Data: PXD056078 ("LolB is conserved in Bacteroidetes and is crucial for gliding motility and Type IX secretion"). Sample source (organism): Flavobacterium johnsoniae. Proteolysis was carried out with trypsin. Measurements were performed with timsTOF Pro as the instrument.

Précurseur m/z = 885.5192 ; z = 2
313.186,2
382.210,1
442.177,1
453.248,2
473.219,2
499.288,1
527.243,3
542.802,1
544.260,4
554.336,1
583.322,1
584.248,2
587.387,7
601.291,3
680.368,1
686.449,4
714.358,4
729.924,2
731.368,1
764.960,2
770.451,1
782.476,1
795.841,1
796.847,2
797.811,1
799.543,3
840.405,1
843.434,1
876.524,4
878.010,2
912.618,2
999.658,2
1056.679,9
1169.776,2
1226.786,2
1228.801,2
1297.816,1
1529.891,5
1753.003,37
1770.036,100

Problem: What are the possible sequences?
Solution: QLAC[+57.0215]AGIGSLLVGAALKK
Confidence: 99%
Not ruled out: -

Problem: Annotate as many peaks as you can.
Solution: [(313.186, "b3"), (473.219, "b4"), (544.260, "b5"), (584.248, "b6-NH3"), (587.387, "y6"), (686.449, "y7"), (714.358, "b7"), (764.960, "y16++"), (799.543, "y8"), (840.405, "b9-H2O"), (876.524, "precursor-H2O++"), (912.618, "y9"), (999.658, "y10"), (1056.679, "y11"), (1169.776, "y12"), (1226.786, "y13"), (1297.816, "y14"), (1770.036, "precursor")]

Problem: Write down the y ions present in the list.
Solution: y6, y7, y8, y9, y10, y11, y12, y13, y14 and y16.

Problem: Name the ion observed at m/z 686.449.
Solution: For m/z 686.449, the assignment is y7: the last 7 residues (VGAALKK), charge 1+.

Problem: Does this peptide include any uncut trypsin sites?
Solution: 1 in total, after K17.

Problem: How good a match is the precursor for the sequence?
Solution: Since the calculated m/z is 885.5189, the error works out to +0.3 ppm.